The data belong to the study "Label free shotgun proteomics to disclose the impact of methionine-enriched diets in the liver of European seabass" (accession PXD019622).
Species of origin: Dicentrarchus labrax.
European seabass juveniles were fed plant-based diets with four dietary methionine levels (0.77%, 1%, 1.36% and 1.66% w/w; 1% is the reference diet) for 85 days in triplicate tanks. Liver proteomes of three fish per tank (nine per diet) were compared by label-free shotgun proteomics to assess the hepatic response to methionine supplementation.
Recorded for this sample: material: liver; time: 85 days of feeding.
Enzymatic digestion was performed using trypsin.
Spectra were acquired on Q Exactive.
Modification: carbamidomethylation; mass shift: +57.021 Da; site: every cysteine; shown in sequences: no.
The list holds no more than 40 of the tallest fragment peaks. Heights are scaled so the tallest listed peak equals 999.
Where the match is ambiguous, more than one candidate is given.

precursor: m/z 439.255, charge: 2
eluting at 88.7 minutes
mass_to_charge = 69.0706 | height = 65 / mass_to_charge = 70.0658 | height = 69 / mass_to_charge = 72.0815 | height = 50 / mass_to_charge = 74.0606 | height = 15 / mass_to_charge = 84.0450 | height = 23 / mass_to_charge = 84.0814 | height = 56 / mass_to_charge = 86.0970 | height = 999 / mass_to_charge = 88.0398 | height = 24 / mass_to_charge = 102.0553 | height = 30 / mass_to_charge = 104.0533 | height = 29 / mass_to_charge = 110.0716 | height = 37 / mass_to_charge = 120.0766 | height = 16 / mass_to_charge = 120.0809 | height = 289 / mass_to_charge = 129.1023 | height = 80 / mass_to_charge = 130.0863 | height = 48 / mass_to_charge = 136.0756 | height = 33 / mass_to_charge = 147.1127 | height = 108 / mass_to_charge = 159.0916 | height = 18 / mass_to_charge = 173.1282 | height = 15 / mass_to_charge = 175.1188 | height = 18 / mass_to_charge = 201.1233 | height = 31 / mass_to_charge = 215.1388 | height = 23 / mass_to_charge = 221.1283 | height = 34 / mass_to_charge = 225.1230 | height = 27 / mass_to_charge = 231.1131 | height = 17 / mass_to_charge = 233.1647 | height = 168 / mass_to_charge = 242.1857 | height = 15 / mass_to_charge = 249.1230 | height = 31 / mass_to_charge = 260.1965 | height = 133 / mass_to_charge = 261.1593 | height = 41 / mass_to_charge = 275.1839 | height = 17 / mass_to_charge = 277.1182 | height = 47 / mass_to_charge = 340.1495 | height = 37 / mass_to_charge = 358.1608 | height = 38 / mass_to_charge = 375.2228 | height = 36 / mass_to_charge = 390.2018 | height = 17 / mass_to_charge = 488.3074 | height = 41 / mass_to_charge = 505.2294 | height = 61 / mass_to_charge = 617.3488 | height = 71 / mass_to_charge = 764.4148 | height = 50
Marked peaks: 84.0450 [imm E-H2O], 84.0814 [imm K-NH3], 86.0970 [imm L/I], 88.0398 [imm D], 102.0553 [imm E], 120.0809 [imm F], 129.1023 [y1-H2O], 130.0863 [y1-NH3], 147.1127 [y1], 233.1647 [a2], 242.1857 [y2-H2O], 249.1230 [int(FE-CO)], 260.1965 [y2], 261.1593 [b2], 277.1182 [int(FE)], 340.1495 [int(ELD-H2O)], 358.1608 [int(ELD)], 375.2228 [y3], 390.2018 [b3], 488.3074 [y4], 505.2294 [int(FELD)], 617.3488 [y5], 764.4148 [y6]
Candidate: IFELDIK [80%] or LFEVELK [20%]
Another sequence also explains some of the peaks.